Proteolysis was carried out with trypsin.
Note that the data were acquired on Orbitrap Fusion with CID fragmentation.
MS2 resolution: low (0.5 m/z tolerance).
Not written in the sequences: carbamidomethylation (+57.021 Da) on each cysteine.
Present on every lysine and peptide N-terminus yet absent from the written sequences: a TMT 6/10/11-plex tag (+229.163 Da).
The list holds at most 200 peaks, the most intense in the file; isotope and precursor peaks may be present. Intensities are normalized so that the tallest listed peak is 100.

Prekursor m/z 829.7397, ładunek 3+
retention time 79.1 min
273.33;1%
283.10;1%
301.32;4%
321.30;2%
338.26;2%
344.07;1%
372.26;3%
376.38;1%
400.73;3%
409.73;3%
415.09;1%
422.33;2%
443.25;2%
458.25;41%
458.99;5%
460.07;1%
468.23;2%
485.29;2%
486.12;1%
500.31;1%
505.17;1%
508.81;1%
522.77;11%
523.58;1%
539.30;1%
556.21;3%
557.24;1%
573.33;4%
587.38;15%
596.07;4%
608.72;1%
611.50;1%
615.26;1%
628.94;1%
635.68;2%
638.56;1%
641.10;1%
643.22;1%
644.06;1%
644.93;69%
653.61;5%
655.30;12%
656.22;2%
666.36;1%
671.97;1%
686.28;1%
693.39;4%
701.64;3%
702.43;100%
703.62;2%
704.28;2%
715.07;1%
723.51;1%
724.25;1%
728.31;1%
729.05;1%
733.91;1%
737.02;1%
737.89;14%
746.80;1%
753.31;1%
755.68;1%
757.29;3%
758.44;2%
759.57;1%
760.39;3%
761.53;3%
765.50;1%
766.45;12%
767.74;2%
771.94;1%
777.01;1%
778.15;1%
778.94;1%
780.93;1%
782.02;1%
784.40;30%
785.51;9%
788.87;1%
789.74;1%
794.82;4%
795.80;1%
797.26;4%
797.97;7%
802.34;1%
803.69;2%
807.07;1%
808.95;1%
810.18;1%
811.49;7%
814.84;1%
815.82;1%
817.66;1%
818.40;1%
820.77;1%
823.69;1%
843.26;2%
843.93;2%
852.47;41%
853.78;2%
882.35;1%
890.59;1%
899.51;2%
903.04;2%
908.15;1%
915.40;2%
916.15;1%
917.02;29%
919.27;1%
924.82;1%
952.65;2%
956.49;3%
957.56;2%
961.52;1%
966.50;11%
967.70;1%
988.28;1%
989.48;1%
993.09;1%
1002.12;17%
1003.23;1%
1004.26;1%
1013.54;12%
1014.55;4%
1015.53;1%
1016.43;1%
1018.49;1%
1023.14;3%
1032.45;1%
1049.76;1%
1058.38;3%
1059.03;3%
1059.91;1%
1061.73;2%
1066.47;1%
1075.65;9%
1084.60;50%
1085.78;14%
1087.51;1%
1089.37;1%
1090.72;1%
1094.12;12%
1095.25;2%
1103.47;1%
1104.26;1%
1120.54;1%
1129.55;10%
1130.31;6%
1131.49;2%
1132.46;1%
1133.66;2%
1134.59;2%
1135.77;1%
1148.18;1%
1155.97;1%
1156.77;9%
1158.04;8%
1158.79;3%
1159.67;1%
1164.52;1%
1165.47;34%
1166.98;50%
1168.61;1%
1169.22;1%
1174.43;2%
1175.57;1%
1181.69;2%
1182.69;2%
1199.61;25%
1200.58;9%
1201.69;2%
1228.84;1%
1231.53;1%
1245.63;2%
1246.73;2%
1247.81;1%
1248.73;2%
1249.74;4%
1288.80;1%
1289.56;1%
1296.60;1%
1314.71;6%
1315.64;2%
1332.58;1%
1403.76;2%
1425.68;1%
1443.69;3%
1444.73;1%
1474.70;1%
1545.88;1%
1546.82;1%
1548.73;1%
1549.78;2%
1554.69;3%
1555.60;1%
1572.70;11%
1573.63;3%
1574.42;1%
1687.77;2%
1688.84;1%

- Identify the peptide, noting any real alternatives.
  {"AAAKDEEDDAGGDEVAFYR": "99%"}

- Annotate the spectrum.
  702.43: b_9++; 644.93: b_8++; 1084.60: y_10; 458.25: b_5++; 852.47: b_13++; 784.40: y_6; 917.02: b_14++; 1199.61: y_11; 1002.12: b_16++; 587.38: b_7++; 737.89: b_10++; 1085.78: y_10 M+1; 1094.12: y_18++; 655.30: y_5; 1013.54: y_9; 766.45: b_11++ or y_6-H2O; 966.50: b_15++; 1572.70: y_14; 522.77: b_6++; 1200.58: y_11 M+1; 785.51: y_6 M+1; 1156.77: b_7-NH3 or b_18++; 1075.65: b_17++; 1314.71: y_12; 693.39: b_9-H2O++; 301.32: b_1; 1014.55: y_9 M+1; 1573.63: y_14 M+1; 1554.69: y_14-H2O; 956.49: y_8; 556.21: y_4; 372.26: b_2; 1443.69: y_13; 1023.14: y_16++; 485.29: y_3; 1687.77: y_15; 443.25: b_3; 899.51: y_7; 1315.64: y_12 M+1; 656.22: y_5 M+1; 1444.73: y_13 M+1; 557.24: y_4 M+1; 1555.60: y_14-H2O M+1; 486.12: y_3 M+1; 1688.84: y_15 M+1

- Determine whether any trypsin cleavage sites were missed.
  Total missed: 1 (after K4).

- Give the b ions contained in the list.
  b1, b2, b3, b5, b6, b7, b8, b9, b10, b13, b14, b15, b16 and b17.

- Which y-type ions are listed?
  y3, y4, y5, y6, y7, y8, y9, y10, y11, y12, y13, y14, y15, y16 and y18.

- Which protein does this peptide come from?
  Bromodomain adjacent to zinc finger domain protein 1A (PAPYR_677, A0ABQ8UU62), residues 835 to 853.